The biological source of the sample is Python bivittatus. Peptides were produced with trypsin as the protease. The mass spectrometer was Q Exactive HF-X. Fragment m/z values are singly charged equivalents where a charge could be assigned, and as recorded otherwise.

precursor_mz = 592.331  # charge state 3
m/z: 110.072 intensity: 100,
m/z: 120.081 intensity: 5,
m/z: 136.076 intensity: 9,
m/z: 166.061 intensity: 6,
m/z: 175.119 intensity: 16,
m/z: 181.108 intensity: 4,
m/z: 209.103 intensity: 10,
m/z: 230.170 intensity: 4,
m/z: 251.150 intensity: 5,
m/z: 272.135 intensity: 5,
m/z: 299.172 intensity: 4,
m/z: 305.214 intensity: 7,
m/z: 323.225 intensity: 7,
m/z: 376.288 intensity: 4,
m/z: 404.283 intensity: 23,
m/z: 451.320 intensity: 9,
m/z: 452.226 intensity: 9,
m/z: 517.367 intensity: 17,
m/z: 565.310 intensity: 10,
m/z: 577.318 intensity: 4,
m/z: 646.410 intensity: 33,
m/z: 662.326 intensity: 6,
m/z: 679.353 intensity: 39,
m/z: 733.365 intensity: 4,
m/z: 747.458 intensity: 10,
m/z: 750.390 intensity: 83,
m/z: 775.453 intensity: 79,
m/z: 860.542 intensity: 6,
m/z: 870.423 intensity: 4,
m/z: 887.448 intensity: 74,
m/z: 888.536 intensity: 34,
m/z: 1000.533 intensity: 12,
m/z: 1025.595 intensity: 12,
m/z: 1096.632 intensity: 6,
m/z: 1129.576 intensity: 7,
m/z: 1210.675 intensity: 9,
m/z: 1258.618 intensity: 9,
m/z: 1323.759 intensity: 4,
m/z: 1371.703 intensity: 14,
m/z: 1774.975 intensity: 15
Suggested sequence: [+304.2071]-VLEEIHANLYNR, secure
Formula: C73[13C]7H128N20[15N]2O23
Matched intensity: 95%
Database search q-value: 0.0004
Protein match: Bifunctional glutamate/proline--tRNA ligase (EPRS, A0A9F5IZ24)
Observed mass: 1773.971 Da
Residues the ladder does not order: Y10-N11
Peak labels: y(1) (175.119), y(3) (452.226), y(4) (565.310), y(5) (679.353), y(6) (750.390), y(7) (887.448), y(8) (1000.533), y(9) (1129.576), y(10) (1258.618), y(11) (1371.703), b(1) (404.283), b(2) (517.367), b(3) (646.410), b(4) (775.453), b(5) (888.536), b(6) (1025.595), b(7) (1096.632), b(8) (1210.675), b(9) (1323.759), y(2)-NH3 (272.135), y(5)-NH3 (662.326), y(6)-NH3 (733.365), y(7)-NH3 (870.423), a(1) (376.288), a(4) (747.458), a(5) (860.542), parent (1774.975), internal-HA-CO (181.108), internal-HA (209.103), internal-IH (251.150), internal-ANL (299.172), imm H (110.072), imm Y (136.076), tag ion (305.214)